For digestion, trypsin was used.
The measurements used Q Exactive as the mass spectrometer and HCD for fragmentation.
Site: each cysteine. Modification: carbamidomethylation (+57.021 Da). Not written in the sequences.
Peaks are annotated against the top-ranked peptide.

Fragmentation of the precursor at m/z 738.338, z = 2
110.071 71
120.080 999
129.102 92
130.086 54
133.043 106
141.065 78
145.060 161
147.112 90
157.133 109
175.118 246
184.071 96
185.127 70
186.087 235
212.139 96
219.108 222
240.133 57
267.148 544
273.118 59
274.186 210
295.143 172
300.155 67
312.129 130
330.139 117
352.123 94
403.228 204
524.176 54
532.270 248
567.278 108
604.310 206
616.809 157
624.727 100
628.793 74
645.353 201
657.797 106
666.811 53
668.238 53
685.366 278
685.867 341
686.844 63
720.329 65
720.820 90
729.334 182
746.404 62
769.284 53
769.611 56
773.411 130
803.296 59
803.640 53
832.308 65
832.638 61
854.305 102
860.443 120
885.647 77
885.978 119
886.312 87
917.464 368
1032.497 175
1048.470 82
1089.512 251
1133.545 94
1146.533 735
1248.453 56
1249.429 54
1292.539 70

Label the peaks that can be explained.
y1 175.118
y2 274.186
y3 403.228
y4 532.270
y5 645.353
y6 773.411
y7 860.443
y8 917.464
y9 1032.497
y10 1089.512
y11 1146.533
b2 145.060
b4 330.139
y12-H2O++ 628.793
y13-NH3++ 657.797
b3-H2O 184.071
b4-H2O 312.129
p-H2O++ 729.334
int. SGQ 273.118

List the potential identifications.
GSGQGGDGSQLEEVR (confidence 99%)

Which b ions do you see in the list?
b2 and b4.

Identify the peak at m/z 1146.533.
What appears at m/z 1146.533 is y11, namely the last 11 residues (GGDGSQLEEVR), charge 1+.

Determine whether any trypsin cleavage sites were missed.
There are none.

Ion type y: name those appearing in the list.
y1, y2, y3, y4, y5, y6, y7, y8, y9, y10 and y11.